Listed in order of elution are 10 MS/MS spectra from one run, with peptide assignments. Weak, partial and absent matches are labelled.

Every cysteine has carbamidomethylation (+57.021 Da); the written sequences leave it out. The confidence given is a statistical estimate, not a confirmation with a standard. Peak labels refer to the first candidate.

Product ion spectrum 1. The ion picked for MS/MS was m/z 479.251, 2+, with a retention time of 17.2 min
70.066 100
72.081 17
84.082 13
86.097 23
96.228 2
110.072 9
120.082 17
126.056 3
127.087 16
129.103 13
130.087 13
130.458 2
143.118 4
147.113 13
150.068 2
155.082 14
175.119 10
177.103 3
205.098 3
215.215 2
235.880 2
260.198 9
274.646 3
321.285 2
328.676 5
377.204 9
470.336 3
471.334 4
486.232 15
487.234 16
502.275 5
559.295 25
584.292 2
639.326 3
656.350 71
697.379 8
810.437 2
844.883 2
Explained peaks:
ion	m/z
y1 +R	175.12
y6	502.28
y7 +G	559.30
y8 +P	656.35
y8^2+	328.68
y9^2+ +P	377.20
b2 +FG	205.10
y8-NH3	639.33
a2	177.10
internal GP-CO	127.09
internal GP	155.08
P immonium	70.07
F immonium	120.08
Putative IDs:
* FGPPGGGAAAR | probable
Theoretical neutral mass: 956.4828 Da

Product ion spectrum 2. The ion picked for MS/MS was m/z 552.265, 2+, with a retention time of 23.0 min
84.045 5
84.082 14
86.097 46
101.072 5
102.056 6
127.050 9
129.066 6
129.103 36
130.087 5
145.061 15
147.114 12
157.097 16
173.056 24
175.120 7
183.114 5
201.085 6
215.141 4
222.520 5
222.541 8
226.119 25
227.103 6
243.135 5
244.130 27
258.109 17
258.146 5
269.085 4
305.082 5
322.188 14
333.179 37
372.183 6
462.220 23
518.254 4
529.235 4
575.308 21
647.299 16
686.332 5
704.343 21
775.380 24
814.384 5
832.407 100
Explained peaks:
ion	m/z
y1 +K	147.11
y5	575.31
y6 +E	704.34
y7 +Q	832.41
b2 +EA	201.09
b5 +AQE	529.24
y1-H2O	129.10
y1-NH3	130.09
y2-H2O	258.15
y6-H2O	686.33
y7-H2O	814.38
a1	102.06
a3	244.13
E-H2O immonium	84.05
K-NH3 immonium	84.08
Q immonium	101.07
Putative IDs:
* EAAQETTPEK | probable
Theoretical neutral mass: 1102.5142 Da

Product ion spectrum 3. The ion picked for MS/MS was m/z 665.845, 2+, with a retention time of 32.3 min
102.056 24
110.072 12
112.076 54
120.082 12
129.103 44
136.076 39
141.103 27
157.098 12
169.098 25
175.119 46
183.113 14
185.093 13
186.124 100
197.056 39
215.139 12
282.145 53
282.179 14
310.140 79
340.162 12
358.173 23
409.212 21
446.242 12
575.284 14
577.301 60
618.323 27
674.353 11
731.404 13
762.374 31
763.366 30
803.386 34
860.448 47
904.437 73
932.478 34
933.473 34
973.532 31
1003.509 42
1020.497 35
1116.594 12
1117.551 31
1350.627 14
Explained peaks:
ion	m/z
y3 +FDK	409.21
y5 +PA	577.30
y7 +GE	763.37
y9 +GL	933.47
y10 +S	1020.50
y11 +P	1117.55
y1-H2O	129.10
a2	186.12
E immonium	102.06
F immonium	120.08
Putative IDs:
* NVPSGLGEPAFDK | probable
Theoretical neutral mass: 1329.6565 Da

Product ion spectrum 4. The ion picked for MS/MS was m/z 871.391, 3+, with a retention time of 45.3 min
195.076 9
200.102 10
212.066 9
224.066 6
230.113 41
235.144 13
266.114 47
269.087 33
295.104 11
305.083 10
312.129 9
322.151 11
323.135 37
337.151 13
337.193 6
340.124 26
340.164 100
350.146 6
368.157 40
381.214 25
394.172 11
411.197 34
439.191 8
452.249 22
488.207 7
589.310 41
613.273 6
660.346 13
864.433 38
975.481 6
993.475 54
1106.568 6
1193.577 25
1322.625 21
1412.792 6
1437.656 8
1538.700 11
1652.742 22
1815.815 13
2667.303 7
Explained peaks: none
Putative IDs: not identified

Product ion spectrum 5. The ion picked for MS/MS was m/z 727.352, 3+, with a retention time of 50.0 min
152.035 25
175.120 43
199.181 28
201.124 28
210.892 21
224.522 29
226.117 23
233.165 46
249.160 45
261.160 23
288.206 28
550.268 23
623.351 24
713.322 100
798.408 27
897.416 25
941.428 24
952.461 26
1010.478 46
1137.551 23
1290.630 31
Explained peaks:
ion	m/z
y1 +R	175.12
y2 +I	288.21
y9	1137.55
y14^2+	897.42
b4	550.27
b5 +Y	713.32
Putative IDs:
* RTEYYICGPETFM[Oxidation]VEIR | favoured

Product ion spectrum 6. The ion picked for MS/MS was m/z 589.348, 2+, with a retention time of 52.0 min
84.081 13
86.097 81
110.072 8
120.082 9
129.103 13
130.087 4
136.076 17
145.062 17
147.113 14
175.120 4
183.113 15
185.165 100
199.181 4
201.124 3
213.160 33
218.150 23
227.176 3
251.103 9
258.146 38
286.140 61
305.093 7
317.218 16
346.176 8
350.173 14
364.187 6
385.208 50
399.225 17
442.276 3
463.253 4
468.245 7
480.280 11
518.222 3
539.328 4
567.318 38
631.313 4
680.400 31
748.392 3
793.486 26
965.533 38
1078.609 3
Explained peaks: none
Putative IDs: not identified

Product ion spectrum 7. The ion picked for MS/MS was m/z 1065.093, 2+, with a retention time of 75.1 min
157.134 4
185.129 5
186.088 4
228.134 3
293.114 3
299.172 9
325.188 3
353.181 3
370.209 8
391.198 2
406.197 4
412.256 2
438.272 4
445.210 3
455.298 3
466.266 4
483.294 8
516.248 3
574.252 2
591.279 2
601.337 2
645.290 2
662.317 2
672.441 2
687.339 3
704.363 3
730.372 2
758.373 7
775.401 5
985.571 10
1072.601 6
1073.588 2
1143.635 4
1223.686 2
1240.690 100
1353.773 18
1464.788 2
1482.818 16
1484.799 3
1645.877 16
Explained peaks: none
Putative IDs: no reliable match

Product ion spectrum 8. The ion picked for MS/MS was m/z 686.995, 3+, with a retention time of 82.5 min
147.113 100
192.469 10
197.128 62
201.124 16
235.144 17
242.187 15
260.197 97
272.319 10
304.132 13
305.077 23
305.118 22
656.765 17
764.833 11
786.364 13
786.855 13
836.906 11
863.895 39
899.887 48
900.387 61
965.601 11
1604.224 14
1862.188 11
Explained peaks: none
Putative IDs: none found

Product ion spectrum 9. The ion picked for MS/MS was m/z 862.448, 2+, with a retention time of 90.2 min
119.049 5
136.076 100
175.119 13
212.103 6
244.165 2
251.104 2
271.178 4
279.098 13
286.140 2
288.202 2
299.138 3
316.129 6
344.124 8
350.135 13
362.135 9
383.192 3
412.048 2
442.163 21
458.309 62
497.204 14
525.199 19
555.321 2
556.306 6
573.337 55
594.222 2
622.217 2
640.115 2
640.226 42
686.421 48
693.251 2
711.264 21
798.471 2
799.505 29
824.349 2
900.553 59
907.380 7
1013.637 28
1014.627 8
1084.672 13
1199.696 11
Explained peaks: none
Putative IDs: no confident match

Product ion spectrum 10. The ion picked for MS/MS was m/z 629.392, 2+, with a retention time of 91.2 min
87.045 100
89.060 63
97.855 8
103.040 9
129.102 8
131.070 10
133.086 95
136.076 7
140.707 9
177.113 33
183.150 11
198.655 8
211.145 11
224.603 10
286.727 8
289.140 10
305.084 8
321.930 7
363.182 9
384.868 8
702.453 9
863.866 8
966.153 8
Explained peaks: none
Putative IDs: no confident match

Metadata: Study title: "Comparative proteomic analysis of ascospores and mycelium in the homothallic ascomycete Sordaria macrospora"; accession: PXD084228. The specimen is from Sordaria macrospora. Sample details: genotype: wild type; medium: SWG medium. Digest: trypsin. For these measurements the instrument was Q Exactive HF and fragmentation was done by HCD.